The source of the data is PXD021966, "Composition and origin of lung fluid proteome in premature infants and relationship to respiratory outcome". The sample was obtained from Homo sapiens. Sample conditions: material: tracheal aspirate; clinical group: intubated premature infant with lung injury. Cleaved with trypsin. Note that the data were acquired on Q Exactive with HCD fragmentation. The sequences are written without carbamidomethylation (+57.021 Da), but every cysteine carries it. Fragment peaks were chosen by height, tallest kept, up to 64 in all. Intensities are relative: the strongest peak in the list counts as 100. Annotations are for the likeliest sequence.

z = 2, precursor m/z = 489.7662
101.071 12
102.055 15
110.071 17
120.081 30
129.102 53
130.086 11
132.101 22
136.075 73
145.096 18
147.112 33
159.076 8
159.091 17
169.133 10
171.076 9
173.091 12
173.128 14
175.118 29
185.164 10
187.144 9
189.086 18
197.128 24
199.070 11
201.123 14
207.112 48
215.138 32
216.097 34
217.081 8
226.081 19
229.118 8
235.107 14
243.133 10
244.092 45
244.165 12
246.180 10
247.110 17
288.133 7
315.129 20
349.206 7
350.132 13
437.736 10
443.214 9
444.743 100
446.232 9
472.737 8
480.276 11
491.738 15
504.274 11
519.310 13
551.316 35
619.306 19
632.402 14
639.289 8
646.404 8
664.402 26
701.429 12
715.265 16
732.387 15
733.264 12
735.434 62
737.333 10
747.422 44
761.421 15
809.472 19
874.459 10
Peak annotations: 147.112 = y1 +K; 246.180 = y2 +V; 480.276 = y4 +SF; 551.316 = y5 +A; 664.402 = y6 +I; 735.434 = y7 +A; 244.092 = b2 +NE; 315.129 = b3 +A; 129.102 = y1-H2O; 130.086 = y1-NH3; 226.081 = b2-H2O; 216.097 = a2; 102.055 = immonium E; 120.081 = immonium F
Candidate: NEAIASFVK
Assignment confidence: very strong, 99%
Calculated monoisotopic mass: 977.5182 Da | Precursor error: -0.4 ppm | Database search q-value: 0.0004 | Neutral mass: 977.518 Da | Peptide ends: one end was not made by the enzyme | Residues the ladder does not order: N1-E2, S6-F7